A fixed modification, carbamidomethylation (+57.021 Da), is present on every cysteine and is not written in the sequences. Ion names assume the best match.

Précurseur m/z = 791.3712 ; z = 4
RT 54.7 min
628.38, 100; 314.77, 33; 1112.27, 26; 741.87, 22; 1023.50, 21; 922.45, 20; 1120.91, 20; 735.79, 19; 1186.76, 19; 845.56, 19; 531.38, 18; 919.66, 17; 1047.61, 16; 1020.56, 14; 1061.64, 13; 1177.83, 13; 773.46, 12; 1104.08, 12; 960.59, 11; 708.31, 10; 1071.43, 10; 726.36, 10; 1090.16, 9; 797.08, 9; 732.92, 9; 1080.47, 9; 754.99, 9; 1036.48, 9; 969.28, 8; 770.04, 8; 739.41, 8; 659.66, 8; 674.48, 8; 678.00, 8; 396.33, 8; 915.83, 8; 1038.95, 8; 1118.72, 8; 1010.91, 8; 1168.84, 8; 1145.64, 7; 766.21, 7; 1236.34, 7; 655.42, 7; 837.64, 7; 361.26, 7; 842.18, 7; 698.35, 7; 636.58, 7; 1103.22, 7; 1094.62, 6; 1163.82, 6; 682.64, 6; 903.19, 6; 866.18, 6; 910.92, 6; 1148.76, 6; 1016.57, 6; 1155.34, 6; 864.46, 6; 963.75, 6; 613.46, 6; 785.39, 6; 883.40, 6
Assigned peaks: y6 (628.38), y6(2+) (314.77), b20-H2O(2+) (1112.27), y9 (1023.50), y8 (922.45), b20(2+) (1120.91), b21(2+) or y22-H2O(2+) (1186.76), y5 (531.38), b15(2+) (919.66), b19-H2O(2+) (1061.64), b6 or y7-H2O (773.46), b12(2+) (739.41), y7(2+) (396.33), y3 (361.26), b8 (1016.57), b7-H2O (883.40)
Call: CDIDIRKDLYANNVM[Oxidation]SGGTTMYPGIADR [0.90]
Theoretical neutral mass: 3161.4580 Da
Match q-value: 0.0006
Organism: Pogona vitticeps
Neutral mass: 3161.456 Da

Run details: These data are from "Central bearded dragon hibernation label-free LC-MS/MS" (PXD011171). Derived from Pogona vitticeps. Protease for the digest: trypsin. Acquisition was done on Orbitrap Fusion Lumos. Low-resolution MS/MS; allow 0.5 m/z on fragment masses.